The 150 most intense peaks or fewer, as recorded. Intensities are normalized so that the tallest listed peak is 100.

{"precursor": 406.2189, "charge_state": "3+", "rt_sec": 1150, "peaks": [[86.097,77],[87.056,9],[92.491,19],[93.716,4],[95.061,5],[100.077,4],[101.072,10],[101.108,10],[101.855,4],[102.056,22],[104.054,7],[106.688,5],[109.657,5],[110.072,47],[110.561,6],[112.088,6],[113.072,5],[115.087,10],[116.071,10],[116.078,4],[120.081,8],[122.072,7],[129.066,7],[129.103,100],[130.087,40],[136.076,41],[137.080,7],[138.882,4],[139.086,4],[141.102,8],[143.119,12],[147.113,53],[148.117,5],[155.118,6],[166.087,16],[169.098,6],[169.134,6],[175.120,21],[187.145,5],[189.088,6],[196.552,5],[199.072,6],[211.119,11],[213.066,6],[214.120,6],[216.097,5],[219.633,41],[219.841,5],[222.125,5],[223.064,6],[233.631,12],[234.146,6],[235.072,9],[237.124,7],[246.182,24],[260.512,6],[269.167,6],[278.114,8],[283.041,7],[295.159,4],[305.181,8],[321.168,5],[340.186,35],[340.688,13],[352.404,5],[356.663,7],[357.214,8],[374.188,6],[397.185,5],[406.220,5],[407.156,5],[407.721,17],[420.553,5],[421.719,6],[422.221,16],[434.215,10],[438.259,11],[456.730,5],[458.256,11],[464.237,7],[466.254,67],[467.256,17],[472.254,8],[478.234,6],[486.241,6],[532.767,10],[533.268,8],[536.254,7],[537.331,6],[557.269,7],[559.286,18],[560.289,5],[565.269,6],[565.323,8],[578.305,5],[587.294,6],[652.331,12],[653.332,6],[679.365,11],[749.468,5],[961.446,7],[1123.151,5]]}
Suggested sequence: ARTHVNYEVK [very high]
Formula: C53H85N17O16 | Theoretical neutral mass: 1215.6360 Da | Matched intensity: 48% | Cleavages seen: 6 of 9 | Order taken from the database: A1-H4
Marked peaks:
87.056: Imm-N
101.108: Imm-K
102.056: Imm-E
110.072: Imm-H
112.088: Imm-R-NH3
129.103: y1-H2O+
130.087: y1-NH3+
136.076: Imm-Y
137.080: Imm-Y iso1
147.113: y1+
148.117: y1+ iso1
211.119: b2-NH3+
233.631: b4++
246.182: y2+
340.186: b6++
340.688: b6++ iso1
357.214: y3-H2O+
406.220: prec+++
407.156: internal-NYE
421.719: b7++
438.259: a4+
466.254: b4+
467.256: b4+ iso1
486.241: b8++
537.331: a5+
565.323: b5+
652.331: y5+
653.332: y5+ iso1
679.365: b6+

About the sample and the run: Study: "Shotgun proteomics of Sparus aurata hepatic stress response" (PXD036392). The sample analysed here came from Sparus aurata. The digestion used trypsin. The peptides were measured on Q Exactive.